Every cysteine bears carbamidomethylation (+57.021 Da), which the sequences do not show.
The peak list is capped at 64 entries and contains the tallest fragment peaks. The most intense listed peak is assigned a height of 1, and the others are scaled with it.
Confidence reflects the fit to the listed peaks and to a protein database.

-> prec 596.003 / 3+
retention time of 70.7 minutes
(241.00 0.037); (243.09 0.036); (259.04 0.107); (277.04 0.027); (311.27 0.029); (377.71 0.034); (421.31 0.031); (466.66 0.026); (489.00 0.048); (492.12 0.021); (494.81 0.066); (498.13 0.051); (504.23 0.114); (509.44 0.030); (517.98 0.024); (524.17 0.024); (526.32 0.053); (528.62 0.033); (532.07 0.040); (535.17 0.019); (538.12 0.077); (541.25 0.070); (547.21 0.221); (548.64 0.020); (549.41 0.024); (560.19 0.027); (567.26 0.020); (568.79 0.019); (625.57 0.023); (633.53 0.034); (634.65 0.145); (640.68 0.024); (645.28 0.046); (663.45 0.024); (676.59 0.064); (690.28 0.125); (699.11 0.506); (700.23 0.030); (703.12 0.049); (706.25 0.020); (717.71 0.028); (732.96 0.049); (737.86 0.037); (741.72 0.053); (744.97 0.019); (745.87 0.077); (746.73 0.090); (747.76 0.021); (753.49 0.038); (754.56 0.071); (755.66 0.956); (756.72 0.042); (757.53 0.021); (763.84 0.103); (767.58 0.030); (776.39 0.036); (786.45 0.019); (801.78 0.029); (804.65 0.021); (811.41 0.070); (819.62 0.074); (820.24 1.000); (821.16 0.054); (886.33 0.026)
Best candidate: GKKLVNITKDGLELEE (prob. 99%)
Mods: none | Theoretical neutral mass: 1784.9884 Da | Share of listed intensity explained: 63% | Cleavages seen: 6 of 15 | Protein: Heat shock protein 90 homolog (swo1, P41887) | Neutral mass: 1784.987 Da | Residues the ladder does not order: G1-V5, N6-I7, T8-L12
Fragment assignments:
277.04 y2
526.32 b5
753.49 b7
634.65 b12++
699.11 b13++
755.66 b14++
504.23 b14+++
820.24 b15++
547.21 b15+++
259.04 y2-H2O
746.73 b14-H2O++
690.28 b13-H2O++ or b13-NH3++

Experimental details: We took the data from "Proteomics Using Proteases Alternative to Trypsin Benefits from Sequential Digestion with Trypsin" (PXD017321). The sample originates from Schizosaccharomyces pombe OY26. Recorded for this sample: strain: oy26; material: whole cell lysate; extract: in-gel digest with GluC. The peptides result from digestion with Glu-C. Peptides were fragmented with CID and the spectra were recorded on LTQ Orbitrap Elite. Fragment m/z values are accurate only to about 0.5.